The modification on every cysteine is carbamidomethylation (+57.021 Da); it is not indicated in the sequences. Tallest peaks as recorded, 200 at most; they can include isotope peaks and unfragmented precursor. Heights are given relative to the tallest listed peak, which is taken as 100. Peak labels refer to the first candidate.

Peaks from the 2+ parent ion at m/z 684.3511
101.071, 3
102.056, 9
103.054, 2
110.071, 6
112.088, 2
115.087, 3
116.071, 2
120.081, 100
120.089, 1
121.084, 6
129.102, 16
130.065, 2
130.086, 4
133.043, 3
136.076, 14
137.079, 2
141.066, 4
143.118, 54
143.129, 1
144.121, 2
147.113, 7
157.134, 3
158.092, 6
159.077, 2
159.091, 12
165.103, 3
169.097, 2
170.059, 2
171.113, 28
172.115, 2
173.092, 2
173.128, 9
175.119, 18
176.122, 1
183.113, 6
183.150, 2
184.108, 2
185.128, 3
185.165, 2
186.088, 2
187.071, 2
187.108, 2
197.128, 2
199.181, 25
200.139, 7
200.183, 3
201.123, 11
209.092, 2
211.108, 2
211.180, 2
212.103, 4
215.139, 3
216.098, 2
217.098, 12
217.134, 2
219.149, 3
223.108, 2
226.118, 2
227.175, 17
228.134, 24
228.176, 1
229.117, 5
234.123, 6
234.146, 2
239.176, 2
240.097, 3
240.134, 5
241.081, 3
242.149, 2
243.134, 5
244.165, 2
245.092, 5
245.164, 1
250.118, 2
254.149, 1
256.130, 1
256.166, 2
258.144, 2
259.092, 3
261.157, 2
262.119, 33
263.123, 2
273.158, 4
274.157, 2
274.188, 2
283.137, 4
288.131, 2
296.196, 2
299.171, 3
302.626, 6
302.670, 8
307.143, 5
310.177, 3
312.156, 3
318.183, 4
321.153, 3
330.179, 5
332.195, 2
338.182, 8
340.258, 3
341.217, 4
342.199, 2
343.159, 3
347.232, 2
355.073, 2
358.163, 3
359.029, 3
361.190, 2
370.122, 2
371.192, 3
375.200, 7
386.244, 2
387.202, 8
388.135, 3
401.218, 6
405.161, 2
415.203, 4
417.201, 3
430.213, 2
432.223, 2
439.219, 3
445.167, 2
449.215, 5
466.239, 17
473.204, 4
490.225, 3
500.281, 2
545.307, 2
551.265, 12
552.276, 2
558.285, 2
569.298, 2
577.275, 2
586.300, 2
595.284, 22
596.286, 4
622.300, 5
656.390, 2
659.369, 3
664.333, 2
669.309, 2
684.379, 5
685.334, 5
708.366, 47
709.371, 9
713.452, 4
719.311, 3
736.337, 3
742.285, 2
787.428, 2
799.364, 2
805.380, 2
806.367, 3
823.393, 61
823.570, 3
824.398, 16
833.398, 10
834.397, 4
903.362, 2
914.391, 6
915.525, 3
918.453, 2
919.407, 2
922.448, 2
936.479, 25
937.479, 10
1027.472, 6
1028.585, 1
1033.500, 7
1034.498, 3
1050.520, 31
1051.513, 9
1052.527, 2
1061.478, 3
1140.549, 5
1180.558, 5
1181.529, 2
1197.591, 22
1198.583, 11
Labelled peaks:
175.12 y1 +R
338.18 y2 +Y
466.24 y3 +Q
595.28 y4 +E
708.37 y5 +L
823.39 y6 +D
936.48 y7 +L
1050.52 y8 +N
1197.59 y9 +F
171.11 b2 +AV
318.18 b3 +F
432.22 b4 +N
545.31 b5 +L
158.09 y1-NH3
321.15 y2-NH3
449.22 y3-NH3
577.28 y4-H2O
805.38 y6-H2O
806.37 y6-NH3
1033.50 y8-NH3
1180.56 y9-NH3
143.12 a2
200.14 NL-CO internal
201.12 LD-CO internal
215.14 LE-CO internal
228.13 NL internal
229.12 LD internal
234.12 FN-CO internal
243.13 LE internal
262.12 FN internal
343.16 NLD internal
358.16 DLE internal
371.19 LEQ internal
375.20 FNL internal
490.23 FNLD internal
101.07 Imm-Q
102.06 Imm-E
112.09 Imm-R-NH3
120.08 Imm-F
136.08 Imm-Y
121.08 Imm-F 13C
137.08 Imm-Y 13C
144.12 a2 13C
172.12 b2 13C
176.12 y1 13C
263.12 FN internal 13C
596.29 y4 13C
709.37 y5 13C
824.40 y6 13C
937.48 y7 13C
1034.50 y8-NH3 13C
Putative peptide: AVFNLDLEQYR, near certain
Chemical formula: C62H94N16O19
Theoretical neutral mass: 1366.6881 Da
Mass error: -0.3 ppm
Matched intensity: 59%
Backbone bonds with an ion: 9 of 10
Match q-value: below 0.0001
Protein: Glycerol-3-phosphate dehydrogenase (EmuJ_000964600, A0A068YAX8)
Protein's organism: Echinococcus multilocularis
Observed mass: 1366.688 Da
Order not fixed by the main ion series: A1-V2
Probably mixed in: ILLLDCSLEYK, 2+, precursor 683.87. Ions: y1 147.11, b2 227.18, y2 310.18, b3 340.26, y3 439.22, y6 799.36, y7 914.39, y8 1027.47

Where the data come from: This sample is of Echinococcus multilocularis origin. Experimental condition: material: metacestode vesicle tissue; method: nanoLC C18, Q Exactive, data-dependent label-free. Proteolysis was carried out with trypsin. Peptide fragmentation: HCD.